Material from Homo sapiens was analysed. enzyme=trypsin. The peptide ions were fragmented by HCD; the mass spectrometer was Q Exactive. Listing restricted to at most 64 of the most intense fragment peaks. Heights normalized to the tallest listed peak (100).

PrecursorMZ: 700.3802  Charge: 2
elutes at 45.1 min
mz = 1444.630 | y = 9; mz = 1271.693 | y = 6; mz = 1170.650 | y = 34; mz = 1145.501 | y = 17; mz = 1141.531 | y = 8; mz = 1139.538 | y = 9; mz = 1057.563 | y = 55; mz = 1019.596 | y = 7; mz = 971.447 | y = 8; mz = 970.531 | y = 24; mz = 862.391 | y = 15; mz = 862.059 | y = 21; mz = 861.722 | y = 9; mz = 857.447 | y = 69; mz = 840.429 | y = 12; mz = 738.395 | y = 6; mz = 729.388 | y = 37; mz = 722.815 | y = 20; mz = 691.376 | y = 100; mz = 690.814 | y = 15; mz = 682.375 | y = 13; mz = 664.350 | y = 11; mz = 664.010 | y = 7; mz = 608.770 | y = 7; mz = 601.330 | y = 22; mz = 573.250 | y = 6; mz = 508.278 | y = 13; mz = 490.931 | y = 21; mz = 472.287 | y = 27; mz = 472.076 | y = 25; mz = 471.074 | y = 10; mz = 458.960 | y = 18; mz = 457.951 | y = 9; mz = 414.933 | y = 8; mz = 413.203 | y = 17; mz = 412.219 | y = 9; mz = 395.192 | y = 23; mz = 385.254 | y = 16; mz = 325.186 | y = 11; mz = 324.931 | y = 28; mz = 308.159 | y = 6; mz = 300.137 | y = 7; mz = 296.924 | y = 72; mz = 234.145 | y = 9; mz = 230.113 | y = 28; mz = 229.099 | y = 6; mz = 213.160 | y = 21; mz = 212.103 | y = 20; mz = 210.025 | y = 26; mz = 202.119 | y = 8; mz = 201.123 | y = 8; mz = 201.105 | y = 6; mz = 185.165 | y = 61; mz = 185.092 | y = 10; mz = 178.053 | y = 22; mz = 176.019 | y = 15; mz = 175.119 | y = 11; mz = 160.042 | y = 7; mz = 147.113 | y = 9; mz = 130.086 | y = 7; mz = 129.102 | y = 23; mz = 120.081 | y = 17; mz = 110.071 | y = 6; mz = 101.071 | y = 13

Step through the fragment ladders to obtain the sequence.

Precursor m/z 700.3802 at 2+ works out to 1398.746 Da neutral mass.

y ladder as read from the C-terminus, with water plus a proton (19.018) as the base:
y1 175.119: +156.101 = R
y3 385.254: +210.135 = a gap, perhaps L/I + P
y4 472.287: +87.033 = S
y5 601.330: +129.043 = E
y6 729.388: +128.058 = Q
y7 857.447: +128.059 = Q
y8 970.531: +113.084 = L/I
y9 1057.563: +87.032 = S
y10 1170.650: +113.087 = L/I
y11 1271.693: +101.043 = T
From the final y ion to the full peptide (MH+): 128.06 = Q

That gives QTLSLQQES[210.135]R; these steps do not settle the rest. L stands for leucine or isoleucine, which have the same mass.

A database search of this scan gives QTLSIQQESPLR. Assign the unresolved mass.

Gap 210.135 -> PL (210.137)
The whole peptide comes to 1398.747 Da, against 1398.746 measured.

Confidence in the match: 99%
Peak assignments: [(175.119, "y1"), (385.254, "y3"), (472.287, "y4"), (601.330, "y5"), (729.388, "y6"), (857.447, "y7"), (970.531, "y8"), (1057.563, "y9"), (1170.650, "y10"), (1271.693, "y11"), (230.113, "b2"), (212.103, "b2-H2O"), (325.186, "b3-H2O"), (412.219, "b4-H2O"), (413.203, "b4-NH3"), (101.071, "a1"), (202.119, "a2"), (691.376, "p-H2O++"), (185.092, "int(SP)"), (201.123, "int(LS)")]